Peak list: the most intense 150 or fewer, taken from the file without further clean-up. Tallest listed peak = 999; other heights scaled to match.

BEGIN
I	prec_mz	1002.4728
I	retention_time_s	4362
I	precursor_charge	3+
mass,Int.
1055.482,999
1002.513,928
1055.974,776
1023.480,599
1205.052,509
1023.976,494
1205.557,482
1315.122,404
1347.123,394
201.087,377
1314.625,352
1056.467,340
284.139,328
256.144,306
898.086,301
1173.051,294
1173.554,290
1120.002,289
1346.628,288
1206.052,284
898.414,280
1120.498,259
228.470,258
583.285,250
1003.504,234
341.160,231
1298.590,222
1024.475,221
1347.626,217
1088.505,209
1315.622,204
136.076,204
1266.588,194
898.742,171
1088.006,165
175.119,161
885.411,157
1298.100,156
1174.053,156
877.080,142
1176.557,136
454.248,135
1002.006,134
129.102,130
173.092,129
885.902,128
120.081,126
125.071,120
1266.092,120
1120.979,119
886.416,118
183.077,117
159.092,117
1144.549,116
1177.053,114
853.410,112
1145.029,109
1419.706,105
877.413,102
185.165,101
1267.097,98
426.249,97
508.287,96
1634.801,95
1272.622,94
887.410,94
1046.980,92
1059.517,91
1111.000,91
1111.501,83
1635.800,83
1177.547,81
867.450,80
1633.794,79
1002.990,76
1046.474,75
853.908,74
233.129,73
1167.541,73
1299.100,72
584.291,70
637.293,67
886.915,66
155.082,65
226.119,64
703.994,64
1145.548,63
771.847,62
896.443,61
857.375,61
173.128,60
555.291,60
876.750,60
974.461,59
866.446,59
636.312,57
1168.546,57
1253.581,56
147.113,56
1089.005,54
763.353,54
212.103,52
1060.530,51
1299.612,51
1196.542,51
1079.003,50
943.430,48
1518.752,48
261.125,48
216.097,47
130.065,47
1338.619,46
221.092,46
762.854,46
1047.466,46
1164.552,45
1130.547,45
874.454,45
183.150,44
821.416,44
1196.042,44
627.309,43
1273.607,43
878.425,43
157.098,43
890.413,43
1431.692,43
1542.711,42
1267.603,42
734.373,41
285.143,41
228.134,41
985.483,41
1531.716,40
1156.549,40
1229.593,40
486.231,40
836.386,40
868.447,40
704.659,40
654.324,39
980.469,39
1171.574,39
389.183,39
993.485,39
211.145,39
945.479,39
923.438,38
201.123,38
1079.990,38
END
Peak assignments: 1055.482 [y18++] | 1055.974 [y18++ isotope] | 1023.480 [y18-CH4SO++] | 1205.052 [y21++] | 1023.976 [y18-CH4SO++ isotope] | 1205.557 [y21++ isotope] | 1315.122 [y23-CH4SO++ isotope] | 1347.123 [y23++ isotope] | 201.087 [b2+] | 1314.625 [y23-CH4SO++] | 1056.467 [y18++ 2nd isotope] | 898.086 [y23+++] | 1173.051 [y21-CH4SO++] | 1173.554 [y21-CH4SO++ isotope] | 1120.002 [y19++] | 1346.628 [y23++] | 1206.052 [y21++ 2nd isotope] | 898.414 [y23+++ isotope] | 1120.498 [y19++ isotope] | 583.285 [int. PWGLE] | 341.160 [int. PWG] | 1024.475 [y18-CH4SO++ 2nd isotope] | 1347.626 [y23++ 2nd isotope] | 1088.505 [y19-CH4SO++ isotope] | 1315.622 [y23-CH4SO++ 2nd isotope] | 136.076 [imm(Y)] | 1266.588 [y22-CH4SO++ isotope] | 898.742 [y23+++ 2nd isotope] | 1088.006 [y19-CH4SO++] | 175.119 [y1+] | 885.411 [y15++] | 1298.100 [y22++] | 1174.053 [y21-CH4SO++ 2nd isotope] | 1176.557 [y20++] | 454.248 [int. LPWG] | 173.092 [a2+] | 1266.092 [y22-CH4SO++] | 183.077 [b2-H2O+] | 159.092 [imm(W)] | 1144.549 [y20-CH4SO++] | 1177.053 [y20++ isotope] | 853.410 [y15-CH4SO++] | 1267.097 [y22-CH4SO++ 2nd isotope] | 508.287 [y4+] | 1046.980 [y18-H2O++ isotope] | 1111.000 [y19-H2O++] | 1111.501 [y19-H2O++ isotope] | 1177.547 [y20++ 2nd isotope] | 1046.474 [y18-H2O++] | 853.908 [y15-CH4SO++ isotope] | 1167.541 [y20-H2O++] | 584.291 [int. PWGLE isotope] | 771.847 [y13++] | 896.443 [b8+] | 636.312 [b6-H2O+] | 1253.581 [y10+] | 1089.005 [y19-CH4SO++ 2nd isotope] | 1196.542 [y21-H2O++ isotope] | 821.416 [y7+] | 1196.042 [y21-H2O++] | 627.309 [y10++] | 1267.603 [y22-CH4SO++ 3rd isotope] | 654.324 [b6+]
Candidates: {"EALPWGLEPQDVQSSDEM(ox)RSPEGYLR": "confident, 99%"}
Chemical formula: C129H197N35O46S; Precursor error: +3.1 ppm; From protein: Zinc finger protein 768 (ZNF768, Q9H5H4); Measured neutral mass: 3004.397 Da

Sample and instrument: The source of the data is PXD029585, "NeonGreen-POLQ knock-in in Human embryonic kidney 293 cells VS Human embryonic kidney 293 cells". Organism: Homo sapiens. Experimental condition: strain: HEK-293T; material: nuclear extract; extract: mNeonGreen-Trap immunoprecipitation. Digested with trypsin. MS2 spectra: HCD, acquired on Orbitrap Exploris 480.